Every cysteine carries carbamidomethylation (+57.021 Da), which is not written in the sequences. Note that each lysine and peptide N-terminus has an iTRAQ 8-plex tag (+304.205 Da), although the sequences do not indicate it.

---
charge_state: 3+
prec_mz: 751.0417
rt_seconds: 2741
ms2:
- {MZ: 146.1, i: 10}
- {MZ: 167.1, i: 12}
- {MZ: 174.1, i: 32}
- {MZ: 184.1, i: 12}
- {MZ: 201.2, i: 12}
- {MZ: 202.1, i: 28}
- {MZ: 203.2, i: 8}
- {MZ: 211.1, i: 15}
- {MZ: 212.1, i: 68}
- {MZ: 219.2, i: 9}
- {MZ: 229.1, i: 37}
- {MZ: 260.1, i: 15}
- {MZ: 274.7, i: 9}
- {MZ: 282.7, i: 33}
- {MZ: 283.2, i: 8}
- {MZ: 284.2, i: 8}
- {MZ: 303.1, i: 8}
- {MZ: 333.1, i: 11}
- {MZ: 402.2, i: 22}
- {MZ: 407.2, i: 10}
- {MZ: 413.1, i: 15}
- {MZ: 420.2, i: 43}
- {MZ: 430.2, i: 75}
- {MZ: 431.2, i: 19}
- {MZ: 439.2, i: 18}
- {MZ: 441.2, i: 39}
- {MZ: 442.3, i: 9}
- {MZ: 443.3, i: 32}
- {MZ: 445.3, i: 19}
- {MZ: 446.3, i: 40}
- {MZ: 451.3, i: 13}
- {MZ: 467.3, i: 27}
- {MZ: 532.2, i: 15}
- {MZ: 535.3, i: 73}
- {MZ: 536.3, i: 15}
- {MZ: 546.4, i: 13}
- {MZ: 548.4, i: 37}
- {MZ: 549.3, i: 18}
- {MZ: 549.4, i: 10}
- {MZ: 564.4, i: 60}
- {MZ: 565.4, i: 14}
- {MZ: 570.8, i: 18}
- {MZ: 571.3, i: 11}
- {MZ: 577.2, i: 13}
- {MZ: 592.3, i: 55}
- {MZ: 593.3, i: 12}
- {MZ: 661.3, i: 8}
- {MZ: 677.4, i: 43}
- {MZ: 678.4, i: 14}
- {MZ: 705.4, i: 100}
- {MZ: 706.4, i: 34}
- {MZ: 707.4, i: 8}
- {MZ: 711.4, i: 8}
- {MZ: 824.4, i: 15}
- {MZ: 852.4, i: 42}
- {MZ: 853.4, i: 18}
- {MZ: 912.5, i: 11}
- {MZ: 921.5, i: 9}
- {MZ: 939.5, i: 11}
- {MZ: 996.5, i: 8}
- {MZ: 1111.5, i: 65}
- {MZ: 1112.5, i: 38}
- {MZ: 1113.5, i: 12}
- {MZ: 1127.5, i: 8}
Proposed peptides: not identified

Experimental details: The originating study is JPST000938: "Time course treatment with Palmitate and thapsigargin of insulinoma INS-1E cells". The sample derives from Rattus rattus. Recorded for this sample: material: INS-1E insulinoma cells; strain: INS-1E. The proteins were cleaved with trypsin. The instrument in this experiment was LTQ Orbitrap Velos; ions were fragmented by HCD. The fragment scans are low resolution (about ±0.5 m/z).